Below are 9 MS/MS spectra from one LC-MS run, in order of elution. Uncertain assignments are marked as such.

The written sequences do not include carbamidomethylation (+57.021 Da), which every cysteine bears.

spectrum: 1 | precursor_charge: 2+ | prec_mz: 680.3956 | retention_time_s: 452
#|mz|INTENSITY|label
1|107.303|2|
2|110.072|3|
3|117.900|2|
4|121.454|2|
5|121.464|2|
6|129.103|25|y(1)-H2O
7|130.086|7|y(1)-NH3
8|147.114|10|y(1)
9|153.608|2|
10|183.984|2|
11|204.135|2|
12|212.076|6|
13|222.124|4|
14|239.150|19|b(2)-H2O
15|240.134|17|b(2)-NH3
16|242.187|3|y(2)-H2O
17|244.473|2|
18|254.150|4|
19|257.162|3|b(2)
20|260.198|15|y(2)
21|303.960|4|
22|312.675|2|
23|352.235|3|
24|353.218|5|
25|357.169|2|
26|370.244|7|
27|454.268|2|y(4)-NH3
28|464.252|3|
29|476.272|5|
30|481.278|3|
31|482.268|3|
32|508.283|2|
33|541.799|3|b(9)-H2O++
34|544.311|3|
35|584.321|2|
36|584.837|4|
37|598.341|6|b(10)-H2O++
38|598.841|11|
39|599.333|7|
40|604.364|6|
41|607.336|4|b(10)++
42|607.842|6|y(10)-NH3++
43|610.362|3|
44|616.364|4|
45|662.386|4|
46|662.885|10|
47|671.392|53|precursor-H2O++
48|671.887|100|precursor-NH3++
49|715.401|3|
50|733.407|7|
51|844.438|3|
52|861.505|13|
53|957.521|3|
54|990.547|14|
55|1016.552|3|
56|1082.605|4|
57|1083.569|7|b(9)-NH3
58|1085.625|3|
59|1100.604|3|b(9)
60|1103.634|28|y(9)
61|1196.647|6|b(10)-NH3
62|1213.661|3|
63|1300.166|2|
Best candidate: KQVFLCLPNLK
Probability correct: 25%

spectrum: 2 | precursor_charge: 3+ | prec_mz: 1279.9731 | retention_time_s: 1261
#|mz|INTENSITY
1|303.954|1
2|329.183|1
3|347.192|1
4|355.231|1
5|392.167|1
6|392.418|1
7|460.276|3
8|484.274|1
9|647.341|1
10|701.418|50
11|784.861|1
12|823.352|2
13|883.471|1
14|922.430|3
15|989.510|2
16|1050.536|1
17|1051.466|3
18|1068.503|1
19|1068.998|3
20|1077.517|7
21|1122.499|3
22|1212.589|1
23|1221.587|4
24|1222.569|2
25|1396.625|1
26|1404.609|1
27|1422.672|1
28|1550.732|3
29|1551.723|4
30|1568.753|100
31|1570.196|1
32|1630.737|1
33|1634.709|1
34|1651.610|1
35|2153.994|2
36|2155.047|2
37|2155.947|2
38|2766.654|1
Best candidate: not identified

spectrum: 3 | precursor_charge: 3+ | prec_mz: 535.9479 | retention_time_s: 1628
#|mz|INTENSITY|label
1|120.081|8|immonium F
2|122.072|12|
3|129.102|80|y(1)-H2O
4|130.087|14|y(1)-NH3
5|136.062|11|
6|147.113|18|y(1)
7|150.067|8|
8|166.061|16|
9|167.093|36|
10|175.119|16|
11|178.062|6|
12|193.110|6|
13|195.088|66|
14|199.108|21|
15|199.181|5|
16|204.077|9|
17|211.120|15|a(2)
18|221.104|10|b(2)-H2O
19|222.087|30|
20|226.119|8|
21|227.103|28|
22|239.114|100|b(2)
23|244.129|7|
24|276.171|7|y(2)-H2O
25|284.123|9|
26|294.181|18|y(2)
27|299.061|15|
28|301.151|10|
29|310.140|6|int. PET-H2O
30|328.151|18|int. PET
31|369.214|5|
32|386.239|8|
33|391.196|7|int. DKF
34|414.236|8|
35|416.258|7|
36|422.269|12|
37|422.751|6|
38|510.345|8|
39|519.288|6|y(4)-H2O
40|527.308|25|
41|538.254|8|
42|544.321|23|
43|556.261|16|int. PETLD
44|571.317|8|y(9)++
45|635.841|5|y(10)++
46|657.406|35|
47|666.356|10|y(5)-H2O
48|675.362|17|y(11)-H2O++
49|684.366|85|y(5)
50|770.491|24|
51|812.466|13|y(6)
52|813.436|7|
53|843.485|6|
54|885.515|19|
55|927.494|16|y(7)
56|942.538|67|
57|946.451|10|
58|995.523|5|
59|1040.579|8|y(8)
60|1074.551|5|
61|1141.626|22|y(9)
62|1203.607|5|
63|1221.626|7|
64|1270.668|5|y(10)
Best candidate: THPETLDKFDKFK
Probability correct: 99%
Looks chimeric with: KGDIIQLQR (2+), giving 175.12 is y(1) | 301.15 is b(3) | 414.24 is b(4) | 544.32 is y(4) | 657.41 is y(5) | 770.49 is y(6) | 885.52 is y(7) | 942.54 is y(8)

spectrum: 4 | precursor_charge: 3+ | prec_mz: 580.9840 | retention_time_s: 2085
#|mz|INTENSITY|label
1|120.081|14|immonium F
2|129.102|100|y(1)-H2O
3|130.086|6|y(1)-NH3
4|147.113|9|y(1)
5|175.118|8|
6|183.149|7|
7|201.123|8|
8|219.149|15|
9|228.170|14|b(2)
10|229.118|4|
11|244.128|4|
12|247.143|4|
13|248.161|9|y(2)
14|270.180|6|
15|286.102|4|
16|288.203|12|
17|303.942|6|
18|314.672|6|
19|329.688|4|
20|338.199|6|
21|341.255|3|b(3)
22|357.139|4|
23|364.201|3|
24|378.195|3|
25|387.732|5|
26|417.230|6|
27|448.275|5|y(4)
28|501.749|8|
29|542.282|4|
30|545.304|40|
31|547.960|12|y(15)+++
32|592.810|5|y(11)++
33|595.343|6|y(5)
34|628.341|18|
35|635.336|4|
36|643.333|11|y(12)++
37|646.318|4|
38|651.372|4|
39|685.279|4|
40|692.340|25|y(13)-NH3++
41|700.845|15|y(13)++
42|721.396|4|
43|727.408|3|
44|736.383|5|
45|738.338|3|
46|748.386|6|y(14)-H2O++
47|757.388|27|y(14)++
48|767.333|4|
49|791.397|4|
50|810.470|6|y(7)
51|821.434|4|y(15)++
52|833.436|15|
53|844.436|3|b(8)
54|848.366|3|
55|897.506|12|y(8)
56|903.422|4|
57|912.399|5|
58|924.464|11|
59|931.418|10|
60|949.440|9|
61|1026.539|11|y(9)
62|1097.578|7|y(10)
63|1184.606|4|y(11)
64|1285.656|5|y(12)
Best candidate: VKIDTSAESSKFSLTK
Probability correct: 99%
Looks chimeric with: AKIPGTGTLAPTASVSGSK (3+), giving 378.20 is y(4) | 635.34 is y(7) | 736.38 is y(8) | 833.44 is y(9)

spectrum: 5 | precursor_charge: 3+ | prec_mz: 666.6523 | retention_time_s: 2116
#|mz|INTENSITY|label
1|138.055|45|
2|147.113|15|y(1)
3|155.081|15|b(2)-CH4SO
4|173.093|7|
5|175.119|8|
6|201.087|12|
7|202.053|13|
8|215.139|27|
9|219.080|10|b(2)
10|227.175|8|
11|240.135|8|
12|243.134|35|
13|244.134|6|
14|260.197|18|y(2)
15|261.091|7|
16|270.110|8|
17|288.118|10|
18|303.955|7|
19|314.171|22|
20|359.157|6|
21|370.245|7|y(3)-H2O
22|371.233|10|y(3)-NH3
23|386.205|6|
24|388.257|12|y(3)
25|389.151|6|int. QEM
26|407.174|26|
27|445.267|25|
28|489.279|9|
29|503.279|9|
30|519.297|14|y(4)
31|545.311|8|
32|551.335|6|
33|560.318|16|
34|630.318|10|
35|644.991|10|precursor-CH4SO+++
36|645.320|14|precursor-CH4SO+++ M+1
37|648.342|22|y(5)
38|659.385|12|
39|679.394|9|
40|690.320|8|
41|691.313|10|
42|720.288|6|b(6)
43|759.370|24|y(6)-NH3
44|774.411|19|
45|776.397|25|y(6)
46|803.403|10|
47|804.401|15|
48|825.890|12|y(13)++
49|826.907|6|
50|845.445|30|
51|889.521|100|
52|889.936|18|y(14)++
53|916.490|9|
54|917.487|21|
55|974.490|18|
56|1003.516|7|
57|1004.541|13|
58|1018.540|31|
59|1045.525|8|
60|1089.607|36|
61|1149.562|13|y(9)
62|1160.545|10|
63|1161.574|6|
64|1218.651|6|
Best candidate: AM[Oxidation]KDEEKMELQEMQLK isolated at M+1
Probability correct: 90%
Looks chimeric with: ATDAEADVASLNR (2+), giving 173.09 is b(2) | 175.12 is y(1) | 288.12 is b(3) | 359.16 is b(4) | 489.28 is y(4) | 560.32 is y(5) | 659.39 is y(6) | 774.41 is y(7) | 845.45 is y(8) | 974.49 is y(9) | 1045.53 is y(10)

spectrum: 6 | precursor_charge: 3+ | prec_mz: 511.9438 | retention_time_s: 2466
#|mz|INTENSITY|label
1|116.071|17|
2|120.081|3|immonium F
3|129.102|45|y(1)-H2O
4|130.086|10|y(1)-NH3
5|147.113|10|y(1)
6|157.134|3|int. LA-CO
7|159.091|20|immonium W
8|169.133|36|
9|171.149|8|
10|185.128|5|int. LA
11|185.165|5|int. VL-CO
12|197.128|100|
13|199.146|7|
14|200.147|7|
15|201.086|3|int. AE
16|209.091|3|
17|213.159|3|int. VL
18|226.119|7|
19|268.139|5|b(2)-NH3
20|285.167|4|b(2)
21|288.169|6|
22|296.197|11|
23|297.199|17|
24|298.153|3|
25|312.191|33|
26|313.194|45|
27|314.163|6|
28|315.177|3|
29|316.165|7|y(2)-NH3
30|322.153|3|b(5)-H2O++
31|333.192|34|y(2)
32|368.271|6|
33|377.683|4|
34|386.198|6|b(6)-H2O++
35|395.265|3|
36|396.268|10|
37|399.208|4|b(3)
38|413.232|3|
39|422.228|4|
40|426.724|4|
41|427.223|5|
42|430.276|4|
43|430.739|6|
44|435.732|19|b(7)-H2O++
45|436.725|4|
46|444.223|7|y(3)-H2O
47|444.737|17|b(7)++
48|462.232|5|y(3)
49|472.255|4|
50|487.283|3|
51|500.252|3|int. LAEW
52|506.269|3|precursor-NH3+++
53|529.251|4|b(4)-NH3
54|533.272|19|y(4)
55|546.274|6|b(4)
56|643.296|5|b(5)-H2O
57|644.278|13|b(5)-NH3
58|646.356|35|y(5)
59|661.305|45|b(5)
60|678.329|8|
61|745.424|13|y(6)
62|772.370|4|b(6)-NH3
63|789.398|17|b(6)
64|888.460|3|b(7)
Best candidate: QRNFDKVLAEWK
Probability correct: 99%

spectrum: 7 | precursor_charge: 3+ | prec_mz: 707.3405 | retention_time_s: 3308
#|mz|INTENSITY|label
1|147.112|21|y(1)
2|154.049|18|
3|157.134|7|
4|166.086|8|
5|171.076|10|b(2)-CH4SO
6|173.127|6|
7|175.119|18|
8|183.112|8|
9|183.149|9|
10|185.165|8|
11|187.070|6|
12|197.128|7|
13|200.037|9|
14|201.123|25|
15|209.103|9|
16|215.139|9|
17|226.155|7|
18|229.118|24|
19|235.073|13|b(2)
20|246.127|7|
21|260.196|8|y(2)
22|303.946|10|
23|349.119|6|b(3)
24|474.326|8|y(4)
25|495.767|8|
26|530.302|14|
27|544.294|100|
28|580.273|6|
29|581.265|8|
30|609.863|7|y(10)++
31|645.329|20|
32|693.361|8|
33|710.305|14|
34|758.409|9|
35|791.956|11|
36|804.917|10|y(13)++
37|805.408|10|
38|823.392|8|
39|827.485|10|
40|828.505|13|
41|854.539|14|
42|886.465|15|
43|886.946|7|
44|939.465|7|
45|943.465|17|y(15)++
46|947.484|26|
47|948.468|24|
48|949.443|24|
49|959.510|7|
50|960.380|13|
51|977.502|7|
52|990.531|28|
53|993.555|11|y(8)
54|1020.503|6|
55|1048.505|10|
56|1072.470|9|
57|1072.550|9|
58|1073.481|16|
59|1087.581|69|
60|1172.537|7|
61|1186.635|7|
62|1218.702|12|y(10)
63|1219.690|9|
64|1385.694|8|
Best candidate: SM[Oxidation]NYCETPKYQLDTLLK
Probability correct: 90%

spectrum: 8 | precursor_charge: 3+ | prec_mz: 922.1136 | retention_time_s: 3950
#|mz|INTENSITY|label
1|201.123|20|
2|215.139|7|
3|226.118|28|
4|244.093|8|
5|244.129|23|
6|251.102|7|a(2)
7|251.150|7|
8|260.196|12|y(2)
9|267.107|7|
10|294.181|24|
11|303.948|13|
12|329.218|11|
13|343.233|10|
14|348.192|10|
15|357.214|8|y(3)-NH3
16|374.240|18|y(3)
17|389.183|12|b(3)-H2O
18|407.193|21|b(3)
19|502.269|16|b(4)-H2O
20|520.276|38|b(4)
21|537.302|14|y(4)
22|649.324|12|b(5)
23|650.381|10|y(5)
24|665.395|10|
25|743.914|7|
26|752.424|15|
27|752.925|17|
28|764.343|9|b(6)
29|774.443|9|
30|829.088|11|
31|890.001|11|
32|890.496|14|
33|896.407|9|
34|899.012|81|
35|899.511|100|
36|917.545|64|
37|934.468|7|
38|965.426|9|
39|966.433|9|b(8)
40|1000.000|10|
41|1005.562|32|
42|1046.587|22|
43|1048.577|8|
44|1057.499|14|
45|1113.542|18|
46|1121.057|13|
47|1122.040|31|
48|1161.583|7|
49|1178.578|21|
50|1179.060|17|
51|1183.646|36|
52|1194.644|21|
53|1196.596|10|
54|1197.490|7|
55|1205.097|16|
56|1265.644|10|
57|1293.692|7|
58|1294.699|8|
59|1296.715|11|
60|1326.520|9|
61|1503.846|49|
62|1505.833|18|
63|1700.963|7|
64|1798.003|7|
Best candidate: YDKIEDMAMM[Oxidation]THLHEPGVLYNLK
Probability correct: 45%
Close rivals: YDKIEDMAM[Oxidation]MTHLHEPGVLYNLK (35%); YDKIEDM[Oxidation]AMMTHLHEPGVLYNLK (5%)
The site of the modification is ambiguous.

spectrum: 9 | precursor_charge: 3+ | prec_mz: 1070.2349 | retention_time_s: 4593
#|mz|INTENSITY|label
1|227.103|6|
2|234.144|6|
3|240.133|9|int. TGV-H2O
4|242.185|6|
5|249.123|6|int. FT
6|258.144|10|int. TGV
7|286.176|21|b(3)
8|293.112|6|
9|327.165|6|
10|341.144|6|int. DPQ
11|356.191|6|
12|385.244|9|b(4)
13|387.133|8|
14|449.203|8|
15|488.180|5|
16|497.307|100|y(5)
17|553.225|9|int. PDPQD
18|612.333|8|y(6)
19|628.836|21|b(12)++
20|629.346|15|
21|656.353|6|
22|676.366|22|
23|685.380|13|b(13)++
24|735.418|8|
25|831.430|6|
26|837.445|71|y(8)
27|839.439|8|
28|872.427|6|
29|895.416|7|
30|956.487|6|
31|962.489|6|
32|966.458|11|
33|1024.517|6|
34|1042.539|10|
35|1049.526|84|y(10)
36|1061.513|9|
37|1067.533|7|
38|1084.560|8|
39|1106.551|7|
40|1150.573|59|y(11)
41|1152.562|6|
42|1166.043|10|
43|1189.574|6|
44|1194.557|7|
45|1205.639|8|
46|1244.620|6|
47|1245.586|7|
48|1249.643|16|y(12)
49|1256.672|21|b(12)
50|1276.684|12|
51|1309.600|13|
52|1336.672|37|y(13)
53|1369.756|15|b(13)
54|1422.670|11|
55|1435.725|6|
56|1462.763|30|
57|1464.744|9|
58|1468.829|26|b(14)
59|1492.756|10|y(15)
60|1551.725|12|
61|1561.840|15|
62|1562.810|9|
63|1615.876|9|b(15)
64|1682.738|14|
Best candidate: TLAVKPLSETTDLVFTGVSVTPDPQDPGPVK
Probability correct: 99%

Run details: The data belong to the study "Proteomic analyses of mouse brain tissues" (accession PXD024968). The sample was obtained from Mus musculus. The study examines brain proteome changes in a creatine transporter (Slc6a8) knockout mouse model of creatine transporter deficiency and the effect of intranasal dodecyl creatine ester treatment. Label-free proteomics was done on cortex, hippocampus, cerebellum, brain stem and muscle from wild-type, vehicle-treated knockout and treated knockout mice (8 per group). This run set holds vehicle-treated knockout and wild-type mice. Digestion: trypsin. MS/MS on Q Exactive HF, fragmentation by HCD.